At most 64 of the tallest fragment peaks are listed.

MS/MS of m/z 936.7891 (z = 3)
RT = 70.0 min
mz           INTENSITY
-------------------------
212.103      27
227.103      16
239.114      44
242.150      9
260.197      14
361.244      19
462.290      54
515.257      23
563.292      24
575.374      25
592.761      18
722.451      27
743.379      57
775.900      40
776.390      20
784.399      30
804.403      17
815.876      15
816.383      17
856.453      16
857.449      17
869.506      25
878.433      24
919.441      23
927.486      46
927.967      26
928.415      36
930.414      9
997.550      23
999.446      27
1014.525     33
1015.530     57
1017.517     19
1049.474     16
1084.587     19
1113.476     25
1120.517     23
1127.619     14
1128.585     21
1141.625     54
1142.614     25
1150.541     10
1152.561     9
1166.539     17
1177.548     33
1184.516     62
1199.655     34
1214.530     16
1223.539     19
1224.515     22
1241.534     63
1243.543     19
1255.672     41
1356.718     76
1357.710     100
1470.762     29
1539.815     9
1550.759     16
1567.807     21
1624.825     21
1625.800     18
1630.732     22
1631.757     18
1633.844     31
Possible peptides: {"HTGPGIM[Oxidation]SMANAGPNTNGSQFFITTIK": "65%", "HTGPGIMSM[Oxidation]ANAGPNTNGSQFFITTIK": "30%"}
Protein's organism: Nasonia vitripennis
Observed mass: 2807.345 Da
Assigned peaks (first sequence):
1357.710	y12 isotope
1356.718	y12
1241.534	b13
1184.516	b12
462.290	y4
1141.625	y10
239.114	b2
1255.672	y11
775.900	y14-NH3 2+
784.399	y14 2+
1470.762	y13
722.451	y6
999.446	b10
212.103	PN internal
1113.476	b11
869.506	y7
575.374	y5
563.292	b6
1120.517	b12-CH4SO
1224.515	b13-NH3
1567.807	y14
1624.825	y15
361.244	y3
1223.539	b13-H2O
1084.587	y9
592.761	b12 2+
804.403	y15-NH3 2+
1550.759	y14-NH3
1049.474	b11-CH4SO
260.197	y2

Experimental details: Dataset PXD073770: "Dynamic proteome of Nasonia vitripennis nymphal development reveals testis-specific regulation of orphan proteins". In terms of species, the sample is from Nasonia vitripennis. Digestion enzyme: trypsin. Instrument = Q Exactive HF.